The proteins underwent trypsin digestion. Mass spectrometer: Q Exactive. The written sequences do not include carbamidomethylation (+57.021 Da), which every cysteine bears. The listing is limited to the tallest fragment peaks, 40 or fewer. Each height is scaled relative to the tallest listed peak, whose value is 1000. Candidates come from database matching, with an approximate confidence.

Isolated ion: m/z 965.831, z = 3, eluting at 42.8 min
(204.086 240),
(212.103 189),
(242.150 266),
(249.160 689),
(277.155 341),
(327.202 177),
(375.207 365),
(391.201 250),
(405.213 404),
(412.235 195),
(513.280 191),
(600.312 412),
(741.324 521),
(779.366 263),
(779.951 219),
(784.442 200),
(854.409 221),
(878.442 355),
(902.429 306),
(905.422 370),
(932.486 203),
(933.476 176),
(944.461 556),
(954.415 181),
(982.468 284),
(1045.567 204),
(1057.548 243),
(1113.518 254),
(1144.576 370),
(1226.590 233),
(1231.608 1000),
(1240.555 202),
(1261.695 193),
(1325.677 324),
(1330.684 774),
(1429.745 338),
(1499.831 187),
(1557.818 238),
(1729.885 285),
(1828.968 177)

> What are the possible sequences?
YLQYEEGAIVTAQVVSSICALSTHAGK
Match probability: 90%
Not ruled out: nothing close

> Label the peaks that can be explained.
242.15 -> internal LQ, 249.16 -> a2, 277.16 -> b2, 327.20 -> internal QVV, 405.21 -> b3, 412.24 -> y4, 513.28 -> y5, 600.31 -> y6, 784.44 -> y8, 944.46 -> y9, 954.42 -> b8, 1057.55 -> y10, 1144.58 -> y11, 1231.61 -> y12, 1330.68 -> y13, 1429.75 -> y14, 1557.82 -> y15, 1729.89 -> y17, 1828.97 -> y18

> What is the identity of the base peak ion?
m/z 1231.608 corresponds to y12, i.e. the last 12 residues (SSICALSTHAGK), charge 1+.

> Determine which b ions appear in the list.
b2, b3 and b8.

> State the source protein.
Dolichyl-diphosphooligosaccharide--protein glycosyltransferase subunit 2 (M513_10335, A0A085LUY4), residues 650 to 676; it is shared, with other genes numbering 1.

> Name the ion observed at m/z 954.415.
At m/z 954.415 the ion is b8, which denotes the first 8 residues (YLQYEEGA), charge 1+.